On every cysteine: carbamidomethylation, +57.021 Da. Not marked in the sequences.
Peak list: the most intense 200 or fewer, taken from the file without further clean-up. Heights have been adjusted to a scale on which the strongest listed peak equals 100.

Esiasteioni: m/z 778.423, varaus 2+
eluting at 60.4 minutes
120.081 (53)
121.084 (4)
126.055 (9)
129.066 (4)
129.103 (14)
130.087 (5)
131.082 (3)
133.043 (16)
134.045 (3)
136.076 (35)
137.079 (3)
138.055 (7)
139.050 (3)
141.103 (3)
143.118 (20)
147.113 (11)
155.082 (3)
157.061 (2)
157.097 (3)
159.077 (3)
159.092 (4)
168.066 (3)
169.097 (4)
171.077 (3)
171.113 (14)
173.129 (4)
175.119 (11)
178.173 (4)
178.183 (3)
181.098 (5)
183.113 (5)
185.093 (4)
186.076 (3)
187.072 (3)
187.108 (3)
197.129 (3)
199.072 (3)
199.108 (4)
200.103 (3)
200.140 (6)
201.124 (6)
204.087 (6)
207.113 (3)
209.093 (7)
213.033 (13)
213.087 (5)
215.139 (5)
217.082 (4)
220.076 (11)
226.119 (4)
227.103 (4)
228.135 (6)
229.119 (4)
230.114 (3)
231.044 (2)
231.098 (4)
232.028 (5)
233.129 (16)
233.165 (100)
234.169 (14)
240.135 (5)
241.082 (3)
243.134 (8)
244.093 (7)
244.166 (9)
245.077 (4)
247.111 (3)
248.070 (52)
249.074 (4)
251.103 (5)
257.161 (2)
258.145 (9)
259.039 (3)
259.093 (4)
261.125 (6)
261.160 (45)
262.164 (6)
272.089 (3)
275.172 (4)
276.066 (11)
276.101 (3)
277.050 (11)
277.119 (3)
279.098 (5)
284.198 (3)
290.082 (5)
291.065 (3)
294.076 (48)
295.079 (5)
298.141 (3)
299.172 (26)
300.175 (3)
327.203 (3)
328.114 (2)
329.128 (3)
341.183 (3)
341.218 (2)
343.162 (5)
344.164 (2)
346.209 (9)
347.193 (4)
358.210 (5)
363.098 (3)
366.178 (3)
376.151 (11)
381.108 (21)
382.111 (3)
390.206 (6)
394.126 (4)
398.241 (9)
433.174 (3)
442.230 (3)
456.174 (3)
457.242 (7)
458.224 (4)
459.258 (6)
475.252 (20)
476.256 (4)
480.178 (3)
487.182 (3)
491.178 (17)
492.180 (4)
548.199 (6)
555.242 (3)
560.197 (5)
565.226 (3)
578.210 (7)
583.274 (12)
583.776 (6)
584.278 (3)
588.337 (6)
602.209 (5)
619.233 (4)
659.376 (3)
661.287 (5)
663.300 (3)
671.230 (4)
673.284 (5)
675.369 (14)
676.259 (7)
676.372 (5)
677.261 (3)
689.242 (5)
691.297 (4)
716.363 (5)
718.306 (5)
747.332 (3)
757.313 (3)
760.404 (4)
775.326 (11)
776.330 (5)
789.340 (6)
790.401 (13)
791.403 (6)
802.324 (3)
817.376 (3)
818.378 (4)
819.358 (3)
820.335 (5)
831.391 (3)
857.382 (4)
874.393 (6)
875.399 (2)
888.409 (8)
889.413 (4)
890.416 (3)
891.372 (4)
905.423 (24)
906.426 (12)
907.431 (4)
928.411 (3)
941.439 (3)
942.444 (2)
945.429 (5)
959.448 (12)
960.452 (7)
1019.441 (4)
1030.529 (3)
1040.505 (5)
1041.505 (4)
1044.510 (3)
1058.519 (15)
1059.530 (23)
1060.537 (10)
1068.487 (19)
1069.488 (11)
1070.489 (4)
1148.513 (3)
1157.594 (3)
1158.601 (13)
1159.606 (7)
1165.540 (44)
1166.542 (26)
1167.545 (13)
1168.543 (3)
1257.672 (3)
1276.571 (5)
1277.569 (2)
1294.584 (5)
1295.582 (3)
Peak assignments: 147.113 (y1 +K); 244.166 (y2 +P); 358.210 (y3 +N); 459.258 (y4 +T); 659.376 (y6 +TV); 1059.530 (y10); 1158.601 (y11 +V); 1257.672 (y12 +V); 171.113 (b2 +GI); 299.172 (b3 +Q); 398.241 (b4 +V); 129.103 (y1-H2O); 130.087 (y1-NH3); 341.183 (y3-NH3); 442.230 (y4-NH3); 143.118 (a2); 300.175 (b3 iso1); 1060.537 (y10 iso1); 1159.606 (y11 iso1)
Hits: {"GIQVVGDDLTVTNPK": "90%"}
Elemental formula: C67H114N18O24 | Calculated monoisotopic mass: 1554.8253 Da | Matched intensity: 12% | Cleavages seen: 9 of 14 | Termini: one end was not made by the enzyme

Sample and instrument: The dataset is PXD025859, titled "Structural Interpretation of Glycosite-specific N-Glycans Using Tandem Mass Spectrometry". Conditions of this sample: organism: Mus musculus; material: brain; treatment: sialidase. The sample was digested using trypsin. Fragmentation: HCD; instrument: Orbitrap Fusion Lumos.